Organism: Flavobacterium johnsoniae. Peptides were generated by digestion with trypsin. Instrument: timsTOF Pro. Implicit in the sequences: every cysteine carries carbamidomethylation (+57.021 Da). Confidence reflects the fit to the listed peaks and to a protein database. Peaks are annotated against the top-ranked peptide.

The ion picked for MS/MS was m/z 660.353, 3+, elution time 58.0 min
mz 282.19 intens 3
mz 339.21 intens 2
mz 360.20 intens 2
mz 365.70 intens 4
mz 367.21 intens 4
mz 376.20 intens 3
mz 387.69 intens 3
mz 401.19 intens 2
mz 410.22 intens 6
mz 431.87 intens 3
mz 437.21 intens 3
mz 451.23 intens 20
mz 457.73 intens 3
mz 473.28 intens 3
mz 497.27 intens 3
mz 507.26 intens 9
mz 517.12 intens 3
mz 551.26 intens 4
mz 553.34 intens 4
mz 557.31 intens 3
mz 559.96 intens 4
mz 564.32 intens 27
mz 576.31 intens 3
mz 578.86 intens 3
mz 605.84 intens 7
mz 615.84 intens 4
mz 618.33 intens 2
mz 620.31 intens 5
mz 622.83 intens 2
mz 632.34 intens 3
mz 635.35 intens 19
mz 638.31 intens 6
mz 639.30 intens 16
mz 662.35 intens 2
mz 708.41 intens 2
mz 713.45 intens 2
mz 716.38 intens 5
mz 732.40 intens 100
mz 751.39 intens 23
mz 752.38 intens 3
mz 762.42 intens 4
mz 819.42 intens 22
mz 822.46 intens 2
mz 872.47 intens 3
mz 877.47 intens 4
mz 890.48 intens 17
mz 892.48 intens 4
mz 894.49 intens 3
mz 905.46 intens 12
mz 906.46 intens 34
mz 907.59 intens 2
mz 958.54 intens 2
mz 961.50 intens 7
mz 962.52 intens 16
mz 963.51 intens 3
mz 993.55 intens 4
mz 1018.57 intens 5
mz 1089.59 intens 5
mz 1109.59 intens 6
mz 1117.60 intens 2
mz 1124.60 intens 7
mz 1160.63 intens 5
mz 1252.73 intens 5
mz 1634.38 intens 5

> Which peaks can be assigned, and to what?
732.40 → y6
564.32 → y4
751.39 → b6
819.42 → y7
451.23 → y3
635.35 → y5
890.48 → y8
905.46 → b8
507.26 → internal PVYF
605.84 → y12-H2O^2
961.50 → y9
410.22 → y7^2
1089.59 → b10
1160.63 → b11
877.47 → a8
497.27 → internal PGLAAS
473.28 → b4
557.31 → y11-H2O^2
872.47 → y8-H2O
618.33 → y5-NH3
339.21 → internal PGLA

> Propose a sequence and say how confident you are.
IPVYFMPGLAASPAIFER, 99%